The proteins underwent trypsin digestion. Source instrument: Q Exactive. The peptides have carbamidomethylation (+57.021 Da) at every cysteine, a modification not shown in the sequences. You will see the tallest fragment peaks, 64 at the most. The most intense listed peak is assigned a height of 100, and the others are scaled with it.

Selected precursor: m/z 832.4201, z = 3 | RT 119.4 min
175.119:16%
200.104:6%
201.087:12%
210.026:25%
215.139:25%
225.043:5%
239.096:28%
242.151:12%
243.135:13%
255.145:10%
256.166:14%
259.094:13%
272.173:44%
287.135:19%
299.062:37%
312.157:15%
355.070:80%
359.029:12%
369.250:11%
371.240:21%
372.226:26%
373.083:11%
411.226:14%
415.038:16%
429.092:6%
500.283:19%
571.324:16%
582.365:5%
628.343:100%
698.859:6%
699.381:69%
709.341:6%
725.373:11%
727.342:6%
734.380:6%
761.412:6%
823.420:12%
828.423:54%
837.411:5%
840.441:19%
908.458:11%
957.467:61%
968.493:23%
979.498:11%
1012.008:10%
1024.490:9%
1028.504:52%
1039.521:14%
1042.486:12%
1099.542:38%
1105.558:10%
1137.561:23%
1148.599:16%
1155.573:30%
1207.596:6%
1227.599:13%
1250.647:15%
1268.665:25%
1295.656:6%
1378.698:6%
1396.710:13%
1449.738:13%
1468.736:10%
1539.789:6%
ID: EISVPDHYTLLQAAEEAGAEVPR 0.99
Modified residues: none | Monoisotopic mass: 2494.2340 Da | Precursor error: +1.8 ppm | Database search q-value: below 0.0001
Assigned peaks:
y(1)+	175.12
y(2)+	272.17
y(3)+	371.24
y(4)+	500.28
y(5)+	571.32
y(6)+	628.34
y(7)+	699.38
y(8)+	828.42
y(9)+	957.47
y(10)+	1028.50
y(11)+	1099.54
y(12)+	1227.60
b(2)+	243.14
b(9)+	1042.49
b(10)+	1155.57
b(11)+	1268.67
b(12)+	1396.71
b(12)++	698.86
b(13)++	734.38
y(2)-NH3+	255.15
b(3)-H2O+	312.16
b(4)-H2O+	411.23
b(10)-H2O+	1137.56
b(11)-H2O+	1250.65
b(12)-H2O+	1378.70
b(13)-H2O+	1449.74
b(13)-H2O++	725.37
a(2)+	215.14
internal QA	200.10
internal AE	201.09
internal LQ	242.15
internal EE	259.09
internal PDHYTL	727.34